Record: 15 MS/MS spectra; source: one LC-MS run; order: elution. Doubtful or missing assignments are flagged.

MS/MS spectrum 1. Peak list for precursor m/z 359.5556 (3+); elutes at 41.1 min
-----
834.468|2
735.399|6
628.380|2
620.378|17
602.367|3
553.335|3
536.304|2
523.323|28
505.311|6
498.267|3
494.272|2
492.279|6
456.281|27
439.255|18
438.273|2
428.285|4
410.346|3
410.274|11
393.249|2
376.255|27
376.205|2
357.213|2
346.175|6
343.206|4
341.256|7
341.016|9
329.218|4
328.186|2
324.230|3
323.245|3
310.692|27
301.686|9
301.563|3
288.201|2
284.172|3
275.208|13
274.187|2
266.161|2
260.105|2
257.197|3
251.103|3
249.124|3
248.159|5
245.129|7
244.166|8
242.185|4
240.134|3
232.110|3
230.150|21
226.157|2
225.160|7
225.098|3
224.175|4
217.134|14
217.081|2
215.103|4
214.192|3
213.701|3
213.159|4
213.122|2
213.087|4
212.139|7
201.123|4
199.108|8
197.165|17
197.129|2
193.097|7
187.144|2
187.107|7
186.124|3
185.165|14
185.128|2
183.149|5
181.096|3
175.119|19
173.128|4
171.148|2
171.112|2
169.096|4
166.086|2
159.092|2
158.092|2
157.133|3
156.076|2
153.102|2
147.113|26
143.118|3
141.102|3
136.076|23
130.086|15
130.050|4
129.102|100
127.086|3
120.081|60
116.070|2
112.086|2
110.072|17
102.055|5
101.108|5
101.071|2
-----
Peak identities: y1 147.11, y2 275.21, y3 376.26, y4 523.32, y5 620.38, y5 2+ 310.69, y6 735.40, y7 834.47, b2 242.19, b3 341.26, b4 456.28, b5 553.34, y1-H2O 129.10, y1-NH3 130.09, y2-H2O 257.20, y4-H2O 505.31, y5-H2O 602.37, y5-H2O 2+ 301.69, b2-H2O 224.18, b2-NH3 225.16, b3-H2O 323.25, b3-NH3 324.23, b4-H2O 438.27, b4-NH3 439.26, b5-NH3 536.30, a1 101.11, a2 214.19, a4 428.29, internal IV-CO 185.17, internal VD-CO 187.11, internal TK-H2O 212.14, internal DP 213.09, internal IV 213.16, internal VD 215.10, internal PF-CO 217.13, internal TK 230.15, internal PF 245.13, internal FT 249.12, internal IVD 328.19, internal PFT 346.18, F immonium 120.08
First choice: KIVDPFTKK with an M+1 precursor
Confidence in the match: 0.99
Calculated mass: 1074.6437 Da

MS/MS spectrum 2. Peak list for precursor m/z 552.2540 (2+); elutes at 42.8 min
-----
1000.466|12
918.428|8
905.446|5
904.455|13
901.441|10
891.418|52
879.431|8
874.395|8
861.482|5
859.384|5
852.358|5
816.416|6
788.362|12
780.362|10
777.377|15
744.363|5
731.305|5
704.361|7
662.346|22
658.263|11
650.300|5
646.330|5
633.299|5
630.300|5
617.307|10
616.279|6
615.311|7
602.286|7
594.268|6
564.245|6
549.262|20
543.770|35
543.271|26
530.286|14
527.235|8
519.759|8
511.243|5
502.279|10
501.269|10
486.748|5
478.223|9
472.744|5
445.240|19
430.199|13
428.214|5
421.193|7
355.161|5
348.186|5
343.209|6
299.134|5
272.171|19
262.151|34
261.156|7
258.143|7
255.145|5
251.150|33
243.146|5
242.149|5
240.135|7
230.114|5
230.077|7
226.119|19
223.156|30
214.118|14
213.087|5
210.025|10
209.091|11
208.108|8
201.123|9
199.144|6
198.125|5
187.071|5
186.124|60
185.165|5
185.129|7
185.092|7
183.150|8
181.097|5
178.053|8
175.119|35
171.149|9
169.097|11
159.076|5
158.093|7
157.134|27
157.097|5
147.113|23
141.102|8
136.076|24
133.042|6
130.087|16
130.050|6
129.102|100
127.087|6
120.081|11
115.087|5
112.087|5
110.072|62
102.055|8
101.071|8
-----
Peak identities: y1 147.11, y2 261.16, y3 348.19, y4 445.24, y7 852.36, b2 251.15, b5 658.26, y1-H2O 129.10, y1-NH3 130.09, y2-H2O 243.15, y4-NH3 428.21, y4-H2O 2+ 214.12, y7-CH4SO 788.36, y8-CH4SO 901.44, b5-CH4SO 594.27, a2 223.16, parent-CH4SO 2+ 519.76, E immonium 102.06, H immonium 110.07
First choice: HLM(+15.99)EMPSNK with an M+1 precursor
Confidence in the match: 0.60
Could also be: HLMEM(+15.99)PSNK with an M+1 precursor 0.25
The peaks do not settle the modification site.

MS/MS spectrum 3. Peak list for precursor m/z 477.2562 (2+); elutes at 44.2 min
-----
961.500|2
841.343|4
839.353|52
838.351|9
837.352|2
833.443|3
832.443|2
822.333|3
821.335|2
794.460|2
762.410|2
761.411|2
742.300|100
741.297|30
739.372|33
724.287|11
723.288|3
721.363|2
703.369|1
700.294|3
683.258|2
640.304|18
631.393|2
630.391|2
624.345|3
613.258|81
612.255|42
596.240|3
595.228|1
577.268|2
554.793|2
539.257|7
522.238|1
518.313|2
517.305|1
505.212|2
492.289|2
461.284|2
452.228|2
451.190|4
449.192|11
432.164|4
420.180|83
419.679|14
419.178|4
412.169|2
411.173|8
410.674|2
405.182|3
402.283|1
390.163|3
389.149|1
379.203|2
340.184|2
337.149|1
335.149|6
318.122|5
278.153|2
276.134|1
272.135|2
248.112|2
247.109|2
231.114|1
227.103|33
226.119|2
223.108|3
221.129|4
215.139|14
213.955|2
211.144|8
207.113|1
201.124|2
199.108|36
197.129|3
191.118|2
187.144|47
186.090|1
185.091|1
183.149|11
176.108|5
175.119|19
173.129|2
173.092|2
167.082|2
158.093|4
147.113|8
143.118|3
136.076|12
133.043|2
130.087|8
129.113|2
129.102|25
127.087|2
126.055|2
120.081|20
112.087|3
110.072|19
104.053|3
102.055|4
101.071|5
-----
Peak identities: y1 175.12, y3 452.23, y4 539.26, y5 640.30, y6 739.37, b2 215.14, y1-NH3 158.09, y2-NH3 272.14, y6-H2O 721.36, b2-H2O 197.13, a2 187.14, R-NH3 immonium 112.09, R immonium 129.11, Y immonium 136.08
First choice: TIVTSYNR
Confidence in the match: 0.80

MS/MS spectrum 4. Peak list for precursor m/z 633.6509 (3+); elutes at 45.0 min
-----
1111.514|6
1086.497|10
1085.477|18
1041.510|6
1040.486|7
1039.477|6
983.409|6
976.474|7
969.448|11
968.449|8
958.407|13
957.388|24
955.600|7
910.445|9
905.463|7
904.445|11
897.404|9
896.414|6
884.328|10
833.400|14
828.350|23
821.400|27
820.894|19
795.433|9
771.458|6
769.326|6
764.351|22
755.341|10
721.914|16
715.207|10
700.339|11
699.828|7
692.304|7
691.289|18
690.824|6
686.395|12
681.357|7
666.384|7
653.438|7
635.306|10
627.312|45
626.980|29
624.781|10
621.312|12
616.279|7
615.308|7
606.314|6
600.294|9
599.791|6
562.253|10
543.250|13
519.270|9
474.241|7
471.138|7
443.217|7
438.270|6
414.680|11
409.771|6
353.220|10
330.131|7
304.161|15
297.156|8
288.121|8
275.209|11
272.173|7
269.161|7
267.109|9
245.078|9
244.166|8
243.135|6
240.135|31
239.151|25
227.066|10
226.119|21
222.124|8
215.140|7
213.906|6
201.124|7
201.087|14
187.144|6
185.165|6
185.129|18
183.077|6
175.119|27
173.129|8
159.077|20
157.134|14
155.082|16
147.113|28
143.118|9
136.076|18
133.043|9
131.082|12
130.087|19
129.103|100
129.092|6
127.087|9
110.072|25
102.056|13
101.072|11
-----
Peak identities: y1 175.12, y2 304.16, y4 562.25, y5 691.29, y6 828.35, y6 2+ 414.68, y7 957.39, y8 1085.48, y8 2+ 543.25, y9 2+ 599.79, y10 2+ 635.31, y11 2+ 699.83, y12 2+ 764.35, y13 2+ 820.89, y11-H2O 2+ 690.82, y12-H2O 2+ 755.34, b2-H2O 239.15, b2-NH3 240.14, b3-NH3 353.22, b6-H2O 681.36, b7-NH3 795.43, a1 101.07, parent-H2O 3+ 626.98, parent-NH3 3+ 627.31, internal EEA 330.13, internal IEEA 443.22, E immonium 102.06, H immonium 110.07, y9 2+ isotope 600.29, y13 2+ isotope 821.40
First choice: QKIEEAIKEHEEEER with an M+2 precursor
Confidence in the match: 0.99
Calculated mass: 1895.9225 Da

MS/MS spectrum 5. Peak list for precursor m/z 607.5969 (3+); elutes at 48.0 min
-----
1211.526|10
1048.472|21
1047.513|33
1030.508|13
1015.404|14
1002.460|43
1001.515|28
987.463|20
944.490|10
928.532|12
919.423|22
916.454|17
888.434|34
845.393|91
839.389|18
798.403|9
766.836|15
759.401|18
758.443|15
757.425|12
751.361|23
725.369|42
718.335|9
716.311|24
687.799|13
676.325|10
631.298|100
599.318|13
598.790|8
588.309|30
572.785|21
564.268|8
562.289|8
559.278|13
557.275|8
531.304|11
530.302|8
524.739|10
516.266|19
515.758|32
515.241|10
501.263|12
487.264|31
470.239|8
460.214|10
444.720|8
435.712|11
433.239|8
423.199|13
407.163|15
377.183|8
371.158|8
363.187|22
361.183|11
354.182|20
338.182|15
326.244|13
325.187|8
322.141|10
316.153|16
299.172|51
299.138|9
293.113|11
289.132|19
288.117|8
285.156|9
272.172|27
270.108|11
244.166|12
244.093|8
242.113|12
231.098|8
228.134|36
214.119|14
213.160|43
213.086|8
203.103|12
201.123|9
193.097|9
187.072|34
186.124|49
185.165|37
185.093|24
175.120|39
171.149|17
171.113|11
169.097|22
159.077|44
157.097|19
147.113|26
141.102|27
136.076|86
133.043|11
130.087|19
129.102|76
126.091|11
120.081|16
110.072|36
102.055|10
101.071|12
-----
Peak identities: y1 175.12, y5 631.30, y5 2+ 316.15, y6 759.40, y7 919.42, y7 2+ 460.21, y8 1048.47, y8 2+ 524.74, y9 1211.53, y10 2+ 687.80, y11 2+ 716.31, y12 2+ 766.84, b2 187.07, b3 288.12, b3-H2O 270.11, b4-H2O 371.16, a2 159.08, internal TGY 322.14, Q immonium 101.07, E immonium 102.06, C(cam) immonium 133.04, Y immonium 136.08
First choice: DATTGYYEC(+57.02)KPQC(+57.02)AR with an M+1 precursor
Confidence in the match: 0.99
Calculated mass: 1818.7665 Da

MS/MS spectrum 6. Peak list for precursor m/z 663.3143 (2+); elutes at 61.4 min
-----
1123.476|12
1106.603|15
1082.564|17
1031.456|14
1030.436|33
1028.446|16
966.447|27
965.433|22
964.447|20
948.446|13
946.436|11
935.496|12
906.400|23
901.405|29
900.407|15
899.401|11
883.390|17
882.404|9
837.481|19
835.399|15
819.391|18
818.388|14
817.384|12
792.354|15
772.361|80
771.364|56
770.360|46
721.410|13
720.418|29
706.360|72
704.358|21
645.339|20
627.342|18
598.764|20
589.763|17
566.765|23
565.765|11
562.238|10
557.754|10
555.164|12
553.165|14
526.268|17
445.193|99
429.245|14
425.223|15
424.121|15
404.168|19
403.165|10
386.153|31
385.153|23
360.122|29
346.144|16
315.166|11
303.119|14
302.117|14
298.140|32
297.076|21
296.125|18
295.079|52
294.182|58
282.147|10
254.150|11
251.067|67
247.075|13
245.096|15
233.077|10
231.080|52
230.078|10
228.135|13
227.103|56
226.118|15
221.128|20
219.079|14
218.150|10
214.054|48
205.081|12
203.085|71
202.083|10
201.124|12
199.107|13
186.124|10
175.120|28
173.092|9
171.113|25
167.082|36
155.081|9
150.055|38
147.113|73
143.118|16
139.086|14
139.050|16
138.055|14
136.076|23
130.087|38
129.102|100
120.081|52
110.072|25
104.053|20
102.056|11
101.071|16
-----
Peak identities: y1 147.11, y2 218.15, y7 792.35, y8 906.40, b2 171.11, y1-H2O 129.10, y1-NH3 130.09, y2-NH3 201.12, y8-NH3 2+ 445.19, b3-H2O 254.15, a2 143.12, E immonium 102.06, F immonium 120.08
First choice: VATFNDC(+57.02)VEAAK with an M+1 precursor
Confidence in the match: 0.75

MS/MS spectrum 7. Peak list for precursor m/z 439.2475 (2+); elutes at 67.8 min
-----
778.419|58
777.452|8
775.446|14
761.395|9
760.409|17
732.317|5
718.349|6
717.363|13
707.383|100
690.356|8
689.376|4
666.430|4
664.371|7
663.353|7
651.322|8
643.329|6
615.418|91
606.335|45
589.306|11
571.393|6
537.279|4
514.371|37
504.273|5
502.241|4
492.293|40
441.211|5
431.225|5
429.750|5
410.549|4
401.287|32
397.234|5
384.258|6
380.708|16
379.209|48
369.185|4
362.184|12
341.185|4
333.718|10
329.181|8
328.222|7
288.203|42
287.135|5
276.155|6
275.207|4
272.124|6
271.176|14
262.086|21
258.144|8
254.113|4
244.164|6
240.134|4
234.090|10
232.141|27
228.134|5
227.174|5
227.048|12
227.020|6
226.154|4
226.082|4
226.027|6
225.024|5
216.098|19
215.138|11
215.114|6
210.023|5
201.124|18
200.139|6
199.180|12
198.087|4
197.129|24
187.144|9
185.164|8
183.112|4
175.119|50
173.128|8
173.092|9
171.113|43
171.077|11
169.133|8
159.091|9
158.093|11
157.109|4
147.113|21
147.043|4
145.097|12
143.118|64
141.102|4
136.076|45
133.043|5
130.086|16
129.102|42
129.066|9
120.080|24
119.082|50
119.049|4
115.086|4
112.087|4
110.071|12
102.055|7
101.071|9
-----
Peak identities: y1 175.12, y2 232.14, y3 379.21, y4 492.29, y5 606.34, y6 707.38, y7 778.42, b2 171.11, y1-H2O 157.11, y1-NH3 158.09, y2-NH3 215.11, y3-NH3 362.18, y5-NH3 589.31, y6-H2O 689.38, y6-NH3 690.36, y7-H2O 760.41, y7-NH3 761.40, y7-H2O 2+ 380.71, a2 143.12, a3 244.16, internal ATN 287.14, internal TNL 329.18, R-NH3 immonium 112.09, F immonium 120.08
First choice: VATNLFGR
Confidence in the match: 0.99
Calculated mass: 876.4818 Da
Precursor error: -1.5 ppm

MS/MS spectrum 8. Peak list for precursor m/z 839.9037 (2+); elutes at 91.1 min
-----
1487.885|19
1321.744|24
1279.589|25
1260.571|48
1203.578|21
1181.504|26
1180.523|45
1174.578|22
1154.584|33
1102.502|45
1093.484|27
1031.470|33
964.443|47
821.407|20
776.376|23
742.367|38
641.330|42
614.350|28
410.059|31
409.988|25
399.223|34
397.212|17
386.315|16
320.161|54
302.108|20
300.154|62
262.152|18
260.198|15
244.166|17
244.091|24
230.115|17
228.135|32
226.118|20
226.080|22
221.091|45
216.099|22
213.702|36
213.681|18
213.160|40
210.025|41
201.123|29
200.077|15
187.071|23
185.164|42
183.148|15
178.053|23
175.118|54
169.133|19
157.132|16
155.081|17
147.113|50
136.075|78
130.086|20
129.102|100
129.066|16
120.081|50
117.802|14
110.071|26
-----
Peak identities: y1 175.12, y2 262.15, y9 964.44, y10 1093.48, y11 1180.52, y12 1279.59, b2 187.07, b3 300.15, b4 399.22
First choice: DAIVVSEGANTMDISR with an M+1 precursor
Confidence in the match: 0.90
Calculated mass: 1676.8039 Da

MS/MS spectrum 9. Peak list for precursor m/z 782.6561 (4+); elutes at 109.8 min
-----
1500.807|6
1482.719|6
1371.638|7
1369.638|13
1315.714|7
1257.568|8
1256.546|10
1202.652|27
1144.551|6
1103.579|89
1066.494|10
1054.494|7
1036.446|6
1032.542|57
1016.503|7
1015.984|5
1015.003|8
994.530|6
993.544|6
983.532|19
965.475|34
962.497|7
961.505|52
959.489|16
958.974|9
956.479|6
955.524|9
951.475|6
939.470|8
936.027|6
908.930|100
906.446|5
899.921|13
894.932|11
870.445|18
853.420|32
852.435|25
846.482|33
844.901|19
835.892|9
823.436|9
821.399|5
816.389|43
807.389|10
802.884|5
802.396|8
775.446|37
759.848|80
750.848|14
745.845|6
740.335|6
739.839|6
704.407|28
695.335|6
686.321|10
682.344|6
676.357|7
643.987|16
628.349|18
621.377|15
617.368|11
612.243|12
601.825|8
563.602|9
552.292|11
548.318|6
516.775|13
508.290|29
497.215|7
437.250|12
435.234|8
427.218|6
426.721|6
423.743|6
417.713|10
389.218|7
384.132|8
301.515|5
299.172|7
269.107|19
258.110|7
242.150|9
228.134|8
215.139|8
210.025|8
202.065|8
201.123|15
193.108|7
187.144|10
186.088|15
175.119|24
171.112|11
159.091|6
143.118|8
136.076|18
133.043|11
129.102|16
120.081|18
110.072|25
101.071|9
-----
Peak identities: y1 175.12, y3 437.25, y4 508.29, y5 621.38, y7 852.44, y7 2+ 426.72, y8 939.47, y9 1054.49, y11 1256.55, y12 1369.64, y13 1482.72, y17 2+ 958.97, y18 2+ 1015.98, b8 870.45, b9 983.53, b17 2+ 936.03, b8-NH3 853.42, b8-NH3 2+ 427.22, a9 955.52, H immonium 110.07, C(cam) immonium 133.04, Y immonium 136.08
First choice: NTRPVNTSILNPTVHILSDDSAC(+57.02)IAYVR with an M+1 precursor
Confidence in the match: 0.95
Calculated mass: 3125.5928 Da

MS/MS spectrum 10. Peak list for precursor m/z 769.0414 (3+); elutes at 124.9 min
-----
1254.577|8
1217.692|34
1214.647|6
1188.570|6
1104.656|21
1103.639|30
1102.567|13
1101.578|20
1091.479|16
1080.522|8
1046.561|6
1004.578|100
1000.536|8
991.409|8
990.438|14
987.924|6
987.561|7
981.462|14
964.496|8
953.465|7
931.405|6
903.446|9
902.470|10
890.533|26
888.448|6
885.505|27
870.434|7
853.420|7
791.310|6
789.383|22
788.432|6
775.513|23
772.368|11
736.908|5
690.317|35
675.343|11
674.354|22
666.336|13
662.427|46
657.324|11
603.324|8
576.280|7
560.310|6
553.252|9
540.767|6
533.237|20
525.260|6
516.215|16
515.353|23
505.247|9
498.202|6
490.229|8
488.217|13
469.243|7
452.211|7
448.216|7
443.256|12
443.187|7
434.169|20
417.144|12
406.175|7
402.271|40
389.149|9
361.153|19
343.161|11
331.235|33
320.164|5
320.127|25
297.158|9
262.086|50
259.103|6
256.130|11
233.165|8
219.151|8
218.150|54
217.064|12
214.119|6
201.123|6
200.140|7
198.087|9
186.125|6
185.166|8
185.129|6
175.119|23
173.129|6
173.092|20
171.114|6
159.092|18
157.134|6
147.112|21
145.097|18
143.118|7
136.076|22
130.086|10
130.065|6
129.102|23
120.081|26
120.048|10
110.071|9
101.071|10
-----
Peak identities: y1 175.12, y4 448.22, y5 576.28, y6 690.32, y7 789.38, y8 902.47, y9 2+ 525.26, b5 553.25, b6 666.34, b8 981.46, b9 1080.52, b9 2+ 540.77, a2 101.07, a8 953.47, H immonium 110.07, W immonium 159.09
First choice: AGTHWLWEVSSM(+15.99)LVNQSADR with an M+2 precursor
Confidence in the match: 0.90
Calculated mass: 2302.0801 Da

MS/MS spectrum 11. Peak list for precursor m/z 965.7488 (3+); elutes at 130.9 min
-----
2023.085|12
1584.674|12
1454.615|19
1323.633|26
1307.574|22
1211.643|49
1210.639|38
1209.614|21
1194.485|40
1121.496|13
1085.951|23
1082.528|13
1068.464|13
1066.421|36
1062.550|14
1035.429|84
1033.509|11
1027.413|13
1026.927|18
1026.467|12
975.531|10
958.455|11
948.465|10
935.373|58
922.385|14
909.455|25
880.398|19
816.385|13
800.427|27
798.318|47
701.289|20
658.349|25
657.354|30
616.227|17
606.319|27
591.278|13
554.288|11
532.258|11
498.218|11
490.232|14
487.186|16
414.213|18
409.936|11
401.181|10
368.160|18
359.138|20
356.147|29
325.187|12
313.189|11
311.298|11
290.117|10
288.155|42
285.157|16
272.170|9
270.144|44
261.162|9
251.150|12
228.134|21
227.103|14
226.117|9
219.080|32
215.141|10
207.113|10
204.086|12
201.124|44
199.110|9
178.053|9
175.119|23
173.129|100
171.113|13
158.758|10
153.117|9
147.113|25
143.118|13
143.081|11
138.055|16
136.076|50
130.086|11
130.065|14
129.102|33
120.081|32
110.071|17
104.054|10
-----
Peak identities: y1 175.12, y3 498.22, y6 798.32, y7 935.37, y8 1066.42, y9 1194.49, y10 1307.57, y11 1454.62, y14 2+ 922.39, y16 2+ 1035.43, y17 2+ 1085.95, b2 201.12, b3 288.16, b5 490.23, y16-NH3 2+ 1026.93, b3-H2O 270.14, b4-H2O 401.18, b19-H2O 2+ 1068.46, a2 173.13, internal TP-CO 171.11, internal TP 199.11, internal SM 219.08, internal PE 227.10, internal FL 261.16, internal SMA 290.12, internal PEE 356.15, internal PEEM 487.19, internal PEEME 616.23, M immonium 104.05, H immonium 110.07, F immonium 120.08, Y immonium 136.08
First choice: SISMASFTPEEMEFLQMHGNEYC(+57.02)R with an M+1 precursor
Confidence in the match: 0.99
Calculated mass: 2893.2180 Da

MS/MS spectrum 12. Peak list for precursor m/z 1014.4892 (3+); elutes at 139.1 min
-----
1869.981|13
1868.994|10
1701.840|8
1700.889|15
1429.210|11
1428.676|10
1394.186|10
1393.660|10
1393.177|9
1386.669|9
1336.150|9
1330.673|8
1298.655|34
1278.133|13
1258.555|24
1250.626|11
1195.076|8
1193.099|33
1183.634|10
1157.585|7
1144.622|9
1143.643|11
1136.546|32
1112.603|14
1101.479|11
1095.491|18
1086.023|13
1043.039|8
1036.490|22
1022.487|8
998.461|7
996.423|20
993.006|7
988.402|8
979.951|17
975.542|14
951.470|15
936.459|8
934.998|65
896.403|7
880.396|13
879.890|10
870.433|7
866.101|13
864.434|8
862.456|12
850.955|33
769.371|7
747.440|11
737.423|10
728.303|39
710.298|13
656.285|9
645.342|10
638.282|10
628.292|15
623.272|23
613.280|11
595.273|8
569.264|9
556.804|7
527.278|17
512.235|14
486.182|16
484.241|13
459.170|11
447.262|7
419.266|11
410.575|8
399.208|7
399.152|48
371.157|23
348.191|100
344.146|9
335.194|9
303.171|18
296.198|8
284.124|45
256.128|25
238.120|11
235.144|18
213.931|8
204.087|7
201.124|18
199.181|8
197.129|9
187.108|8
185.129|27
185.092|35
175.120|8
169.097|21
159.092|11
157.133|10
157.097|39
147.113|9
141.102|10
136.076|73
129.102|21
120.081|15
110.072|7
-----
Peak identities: y1 147.11, y3 335.19, y5 623.27, y8 996.42, y9 1095.49, y10 1258.56, y11 1386.67, y15 2+ 879.89, y17 2+ 979.95, y18 2+ 1036.49, y19 2+ 1086.02, y20 2+ 1136.55, y21 2+ 1193.10, y23 2+ 1278.13, y25 2+ 1393.18, y26 2+ 1428.68, b2 185.09, b3 256.13, b4 371.16, b5 486.18, b7 656.29, b8 769.37, b9 870.43, y1-H2O 129.10, y3-H2O 2+ 159.09, b3-H2O 238.12, b7-H2O 638.28, b10-H2O 951.47, a2 157.10, a7 628.29, internal PAD 284.12, internal PADD 399.15, Y immonium 136.08, y15 2+ isotope 880.40
First choice: SPADDGLLTVLSLGGEEKYVC(+57.02)NVC(+57.02)QSTK with an M+1 precursor
Confidence in the match: 0.99
Calculated mass: 3039.4529 Da

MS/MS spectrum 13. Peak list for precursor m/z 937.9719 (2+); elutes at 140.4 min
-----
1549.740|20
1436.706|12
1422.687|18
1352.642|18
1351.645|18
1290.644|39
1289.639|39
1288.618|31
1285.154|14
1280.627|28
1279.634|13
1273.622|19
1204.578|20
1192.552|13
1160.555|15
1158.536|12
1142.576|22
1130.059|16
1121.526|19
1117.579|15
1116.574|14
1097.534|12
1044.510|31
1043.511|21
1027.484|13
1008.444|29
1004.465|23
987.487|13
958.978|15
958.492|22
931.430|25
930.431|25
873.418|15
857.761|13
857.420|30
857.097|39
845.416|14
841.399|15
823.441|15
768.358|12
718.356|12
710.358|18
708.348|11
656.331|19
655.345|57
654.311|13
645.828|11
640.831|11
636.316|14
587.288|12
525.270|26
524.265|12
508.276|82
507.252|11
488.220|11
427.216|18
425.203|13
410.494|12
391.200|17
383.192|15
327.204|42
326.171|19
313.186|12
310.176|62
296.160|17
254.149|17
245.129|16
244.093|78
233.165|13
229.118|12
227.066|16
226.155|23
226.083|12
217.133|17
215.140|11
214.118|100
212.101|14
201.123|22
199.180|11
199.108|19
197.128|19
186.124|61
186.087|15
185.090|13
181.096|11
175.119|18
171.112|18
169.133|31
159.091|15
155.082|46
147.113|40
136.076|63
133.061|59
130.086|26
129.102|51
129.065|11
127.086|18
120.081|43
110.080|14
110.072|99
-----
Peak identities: y1 147.11, y7 873.42, y8 930.43, y9 1043.51, y10 1158.54, y11 2+ 636.32, b2 214.12, b3 327.20, y1-H2O 129.10, y1-NH3 130.09, y3-NH3 391.20, b3-NH3 310.18, a2 186.12, F immonium 120.08, Y immonium 136.08, y8 isotope 931.43, y9 isotope 1044.51
First choice: NVIFEIDLGNSTYNFK with an M+1 precursor
Confidence in the match: 0.99
Calculated mass: 1872.9258 Da

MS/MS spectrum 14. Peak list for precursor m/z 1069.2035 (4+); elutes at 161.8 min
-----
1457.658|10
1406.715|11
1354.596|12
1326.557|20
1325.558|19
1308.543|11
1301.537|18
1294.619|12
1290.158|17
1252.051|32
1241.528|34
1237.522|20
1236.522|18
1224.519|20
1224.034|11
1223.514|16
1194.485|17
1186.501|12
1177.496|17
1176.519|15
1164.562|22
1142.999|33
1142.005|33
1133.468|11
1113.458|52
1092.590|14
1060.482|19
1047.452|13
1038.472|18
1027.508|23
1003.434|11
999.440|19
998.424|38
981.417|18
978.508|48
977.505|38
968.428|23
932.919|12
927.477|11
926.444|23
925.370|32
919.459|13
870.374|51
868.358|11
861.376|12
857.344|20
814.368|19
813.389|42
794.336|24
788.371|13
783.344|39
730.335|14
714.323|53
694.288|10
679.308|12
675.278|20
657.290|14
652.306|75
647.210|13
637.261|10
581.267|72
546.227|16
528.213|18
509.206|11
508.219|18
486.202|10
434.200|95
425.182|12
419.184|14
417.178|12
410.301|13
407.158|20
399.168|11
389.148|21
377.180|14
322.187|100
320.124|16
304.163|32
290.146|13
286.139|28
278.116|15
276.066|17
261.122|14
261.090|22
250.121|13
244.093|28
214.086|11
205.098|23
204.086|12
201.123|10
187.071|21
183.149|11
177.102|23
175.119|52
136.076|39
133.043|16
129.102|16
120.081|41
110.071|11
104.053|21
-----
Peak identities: y1 175.12, y2 290.15, y3 377.18, y4 434.20, y5 581.27, y6 652.31, y7 783.34, y8 870.37, y9 998.42, y10 1113.46, y11 1241.53, y12 1354.60, b2 187.07, b3 286.14, b4 417.18, b5 546.23, b8 919.46, b10 1164.56, y9-NH3 981.42, y11-H2O 1223.51, y11-NH3 1224.52, b4-H2O 399.17, b5-H2O 528.21, b6-H2O 675.28, b7-H2O 788.37, internal GGE 244.09, internal LDC(+57.02) 389.15, internal FGSD 407.16, internal PLDC(+57.02) 486.20, M immonium 104.05, H immonium 110.07, F immonium 120.08, C(cam) immonium 133.04
First choice: EGVMEFLLMNHPLDC(+57.02)PIC(+57.02)DQGGEC(+57.02)DLQDQSMAFGSDR with an M+2 precursor
Confidence in the match: 0.85
Could also be: EGVMEFLLMN(+0.98)HPLDC(+57.02)PIC(+57.02)DQGGEC(+57.02)DLQDQSMAFGSDR with an M+1 precursor 0.10
Deamidation and a 13C precursor both add about 1 Da.
Calculated mass: 4270.7833 Da

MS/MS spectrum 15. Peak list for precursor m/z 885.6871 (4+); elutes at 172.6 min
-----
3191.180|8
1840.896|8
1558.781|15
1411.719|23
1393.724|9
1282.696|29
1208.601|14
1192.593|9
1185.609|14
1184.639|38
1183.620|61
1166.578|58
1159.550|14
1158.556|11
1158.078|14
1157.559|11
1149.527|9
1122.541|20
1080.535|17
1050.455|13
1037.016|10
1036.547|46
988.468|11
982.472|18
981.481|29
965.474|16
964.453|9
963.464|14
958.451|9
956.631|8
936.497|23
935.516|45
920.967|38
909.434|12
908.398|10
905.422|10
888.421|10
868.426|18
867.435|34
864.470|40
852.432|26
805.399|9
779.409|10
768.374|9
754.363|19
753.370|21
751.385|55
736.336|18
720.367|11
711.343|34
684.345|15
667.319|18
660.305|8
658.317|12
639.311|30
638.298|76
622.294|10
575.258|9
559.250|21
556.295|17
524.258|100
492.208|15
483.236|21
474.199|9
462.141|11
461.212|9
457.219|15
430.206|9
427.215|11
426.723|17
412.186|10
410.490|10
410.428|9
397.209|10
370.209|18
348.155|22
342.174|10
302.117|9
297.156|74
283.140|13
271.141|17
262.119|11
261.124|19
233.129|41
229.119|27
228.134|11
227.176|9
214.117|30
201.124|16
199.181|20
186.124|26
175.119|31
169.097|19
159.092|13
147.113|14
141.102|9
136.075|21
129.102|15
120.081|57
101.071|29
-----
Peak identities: none made
First choice: not identified

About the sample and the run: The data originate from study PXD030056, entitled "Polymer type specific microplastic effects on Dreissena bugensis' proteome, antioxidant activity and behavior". Species: Dreissena rostriformis bugensis. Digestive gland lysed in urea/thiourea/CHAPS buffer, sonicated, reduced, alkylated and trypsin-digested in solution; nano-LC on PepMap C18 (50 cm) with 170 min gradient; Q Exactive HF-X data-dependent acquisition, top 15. Peptides were generated by digestion with trypsin. Recorded on Q Exactive HF-X.